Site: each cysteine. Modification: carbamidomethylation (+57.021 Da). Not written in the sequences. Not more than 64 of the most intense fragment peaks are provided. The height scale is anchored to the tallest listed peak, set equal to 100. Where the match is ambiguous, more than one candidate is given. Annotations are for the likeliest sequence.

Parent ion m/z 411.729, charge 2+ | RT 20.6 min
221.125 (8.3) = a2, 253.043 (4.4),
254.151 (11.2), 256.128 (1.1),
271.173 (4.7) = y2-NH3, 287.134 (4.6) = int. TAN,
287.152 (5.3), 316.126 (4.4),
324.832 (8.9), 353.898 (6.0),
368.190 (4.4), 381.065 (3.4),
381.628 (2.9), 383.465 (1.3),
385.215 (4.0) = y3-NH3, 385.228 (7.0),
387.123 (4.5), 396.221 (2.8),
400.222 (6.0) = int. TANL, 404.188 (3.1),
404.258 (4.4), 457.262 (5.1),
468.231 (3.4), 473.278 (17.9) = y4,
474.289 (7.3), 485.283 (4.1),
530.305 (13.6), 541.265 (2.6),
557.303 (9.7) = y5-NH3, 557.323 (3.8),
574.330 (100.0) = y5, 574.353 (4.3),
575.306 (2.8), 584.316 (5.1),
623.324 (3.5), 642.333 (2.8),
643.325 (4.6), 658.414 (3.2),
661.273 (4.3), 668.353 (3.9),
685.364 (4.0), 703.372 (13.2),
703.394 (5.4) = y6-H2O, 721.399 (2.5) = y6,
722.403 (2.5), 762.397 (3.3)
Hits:
1. TFTANLR (confidence 95%)
PTMs: none; Chemical formula: C36H59N11O11; Calculated monoisotopic mass: 821.4396 Da; Matched intensity: 49%; Bond coverage: 3 of 6; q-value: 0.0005; Source protein: PepF, oligoendopeptidase F (pepF, Q57A02); Residues: 244-250; Protein's organism: Brucella abortus; Stretches of unproven order: A4-R7

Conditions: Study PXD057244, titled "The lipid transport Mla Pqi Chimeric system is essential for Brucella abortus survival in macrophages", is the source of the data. Organism(s): Brucella abortus. Sample details: material: cell lysate; extract: Strep-tag affinity pull-down of MpcA (MagStrep XT beads). Protease for the digest: trypsin. Instrument: timsTOF Pro.